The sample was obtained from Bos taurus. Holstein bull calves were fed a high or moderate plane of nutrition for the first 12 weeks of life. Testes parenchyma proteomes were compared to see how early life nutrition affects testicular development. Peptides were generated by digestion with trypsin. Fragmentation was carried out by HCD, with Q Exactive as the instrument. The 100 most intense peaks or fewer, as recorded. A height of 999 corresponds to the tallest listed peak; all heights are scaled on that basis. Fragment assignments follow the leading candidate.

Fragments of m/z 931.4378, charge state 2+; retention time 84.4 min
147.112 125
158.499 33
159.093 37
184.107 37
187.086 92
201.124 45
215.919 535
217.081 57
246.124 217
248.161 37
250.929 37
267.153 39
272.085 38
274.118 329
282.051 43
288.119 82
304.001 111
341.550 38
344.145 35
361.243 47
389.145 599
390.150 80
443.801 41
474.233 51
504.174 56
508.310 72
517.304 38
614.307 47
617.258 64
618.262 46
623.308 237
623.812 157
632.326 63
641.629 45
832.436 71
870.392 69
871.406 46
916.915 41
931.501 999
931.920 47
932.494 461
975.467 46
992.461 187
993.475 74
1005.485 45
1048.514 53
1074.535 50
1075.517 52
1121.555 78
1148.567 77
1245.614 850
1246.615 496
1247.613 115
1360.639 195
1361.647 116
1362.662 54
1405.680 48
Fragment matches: y1 = 147.112 | y4 = 517.304 | y5 = 632.326 | y7 = 832.436 | y8 = 992.461 | y10 = 1148.567 | y11 = 1245.614 | y11++ = 623.308 | y12 = 1360.639 | b2 = 274.118 | b3 = 389.145 | b5 = 617.258 | b8 = 870.392 | y5-H2O = 614.307 | a2 = 246.124 | int(SL) = 201.124 | int(DID) = 344.145 | imm W = 159.093 | b3 isotope = 390.150 | b5 isotope = 618.262 | y11++ isotope = 623.812 | y11 isotope = 1246.615 | y11 2nd isotope = 1247.613 | y12 isotope = 1361.647 | y12 2nd isotope = 1362.662
Peptide call: SWDIDPGVC[+57.0215]SLDEQLK
Assignment confidence: almost certain
Alternatives: none
Mods: carbamidomethylation on C9
Theoretical neutral mass: 1860.8564 Da
Intensity explained: 55%
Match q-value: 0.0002
Taxon: Bos taurus
Observed mass: 1860.861 Da